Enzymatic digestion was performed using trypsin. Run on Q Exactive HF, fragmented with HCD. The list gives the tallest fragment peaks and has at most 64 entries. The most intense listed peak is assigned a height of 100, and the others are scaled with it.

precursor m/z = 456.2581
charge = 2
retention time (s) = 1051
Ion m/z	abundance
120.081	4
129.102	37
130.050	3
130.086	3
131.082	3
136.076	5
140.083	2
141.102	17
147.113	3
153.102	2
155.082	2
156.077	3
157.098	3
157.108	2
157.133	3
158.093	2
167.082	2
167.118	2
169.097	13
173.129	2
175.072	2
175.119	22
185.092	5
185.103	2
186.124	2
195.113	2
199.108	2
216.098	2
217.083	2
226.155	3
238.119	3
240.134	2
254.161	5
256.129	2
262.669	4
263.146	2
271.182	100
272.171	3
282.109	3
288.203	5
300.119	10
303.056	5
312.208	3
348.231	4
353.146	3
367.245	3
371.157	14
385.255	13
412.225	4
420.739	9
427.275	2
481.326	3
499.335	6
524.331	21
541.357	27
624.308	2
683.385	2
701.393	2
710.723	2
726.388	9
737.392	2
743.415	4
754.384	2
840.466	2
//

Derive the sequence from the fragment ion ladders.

The neutral mass calculated from the precursor m/z 456.2581 and charge 2+ is 910.502 Da.

y ladder, read from the C-terminal end, beginning with water plus a proton (19.018):
y1 175.119: +156.101 = R
y2 288.203: +113.084 = L/I
y4 541.357: +253.154 = possibly P + R
y6 743.415: +202.058 = possibly A + M, or C + V, or D + S
y7 840.466: +97.051 = P
Last y ion to whole peptide (MH+): 71.04 = A

The b series goes from the N-terminus, and its starting value is a proton (1.007):
b2 169.097: +168.090 = possibly A + P
b3 256.129: +87.032 = S
b4 371.157: +115.028 = D
b6 624.308: +253.151 = possibly P + R
b7 737.392: +113.084 = L/I
Remainder from the last b ion to MH+ minus water: 156.11 = R

Result: APSD<253.151>LR, incomplete where a mass is shown. Any L could be I.

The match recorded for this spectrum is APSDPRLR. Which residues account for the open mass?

PR accounts for the 253.151 gap (calc. 253.154).
Its calculated mass is 910.498 Da, and the precursor gives 910.502.

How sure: 0.99
Fragment annotation: a2 (141.102); PS-CO internal (157.098); y1-H2O (157.108); y1-NH3 (158.093); PS-H2O internal (167.082); b2 (169.097); y1 (175.119); PS internal (185.092); b3-H2O (238.119); PR internal (254.161); b3 (256.129); y4-NH3 2+ (262.669); y4 2+ (271.182); PSD-H2O internal (282.109); y2 (288.203); PSD internal (300.119); b4-H2O (353.146); PRL internal (367.245); b4 (371.157); y7-NH3 2+ (412.225); y7 2+ (420.739); y3-NH3 (427.275); y4-NH3 (524.331); y4 (541.357); b6 (624.308); y6-NH3 (726.388); b7 (737.392); y6 (743.415); y7 (840.466)